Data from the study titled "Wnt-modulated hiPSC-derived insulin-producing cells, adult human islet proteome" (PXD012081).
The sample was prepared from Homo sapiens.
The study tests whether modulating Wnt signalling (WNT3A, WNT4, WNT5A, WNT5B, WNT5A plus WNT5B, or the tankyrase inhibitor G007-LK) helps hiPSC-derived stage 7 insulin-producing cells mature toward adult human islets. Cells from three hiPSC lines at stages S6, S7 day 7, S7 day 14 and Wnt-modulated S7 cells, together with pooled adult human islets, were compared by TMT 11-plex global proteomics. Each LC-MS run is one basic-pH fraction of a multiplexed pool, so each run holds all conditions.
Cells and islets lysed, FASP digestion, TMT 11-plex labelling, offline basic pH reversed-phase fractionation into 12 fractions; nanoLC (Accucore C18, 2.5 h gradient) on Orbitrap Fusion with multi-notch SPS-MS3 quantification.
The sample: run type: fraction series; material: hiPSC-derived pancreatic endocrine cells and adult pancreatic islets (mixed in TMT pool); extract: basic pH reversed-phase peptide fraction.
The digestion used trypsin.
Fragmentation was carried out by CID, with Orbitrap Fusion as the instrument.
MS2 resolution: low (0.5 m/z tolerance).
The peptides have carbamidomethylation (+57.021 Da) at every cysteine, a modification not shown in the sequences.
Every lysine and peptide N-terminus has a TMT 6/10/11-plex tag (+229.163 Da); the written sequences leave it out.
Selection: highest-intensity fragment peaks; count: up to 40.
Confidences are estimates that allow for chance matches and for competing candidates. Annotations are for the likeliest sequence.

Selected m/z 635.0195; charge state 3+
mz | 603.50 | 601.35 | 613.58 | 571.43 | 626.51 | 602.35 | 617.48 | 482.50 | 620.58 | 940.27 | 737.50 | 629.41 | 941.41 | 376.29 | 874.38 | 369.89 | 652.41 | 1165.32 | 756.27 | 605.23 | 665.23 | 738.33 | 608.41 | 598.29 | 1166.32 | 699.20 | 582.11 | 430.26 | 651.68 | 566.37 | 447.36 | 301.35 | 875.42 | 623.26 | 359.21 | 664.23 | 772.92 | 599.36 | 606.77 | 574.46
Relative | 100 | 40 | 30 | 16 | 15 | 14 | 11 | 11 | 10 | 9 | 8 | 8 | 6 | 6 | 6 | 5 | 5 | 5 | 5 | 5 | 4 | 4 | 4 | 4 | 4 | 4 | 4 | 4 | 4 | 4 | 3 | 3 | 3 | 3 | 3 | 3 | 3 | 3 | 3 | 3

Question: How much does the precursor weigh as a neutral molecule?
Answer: The neutral mass is 1902.037 Da, from (m/z − 1.00728) × 3.

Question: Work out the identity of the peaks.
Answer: y1 +K (376.29) | y3 +PQ (601.35) | y6++ +PQH (482.50) | y12++ (737.50) | y13++ +A (772.92) | b2 +EA (430.26) | b4 +PA (598.29) | b5 +T (699.20) | b6 +G (756.27) | b8 +PS (940.27) | b10 +PQ (1165.32) | b11++ +H (651.68) | y3 iso1 (602.35) | b8 iso1 (941.41) | b10 iso1 (1166.32)

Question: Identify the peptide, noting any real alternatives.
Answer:
1. EAPATGPSPQHPQK (prob. 99%)

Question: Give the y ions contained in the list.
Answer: y1, y3, y6, y12 and y13.

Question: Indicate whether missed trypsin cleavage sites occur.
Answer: No missed sites.

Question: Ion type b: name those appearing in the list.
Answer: b2, b4, b5, b6, b8, b10 and b11.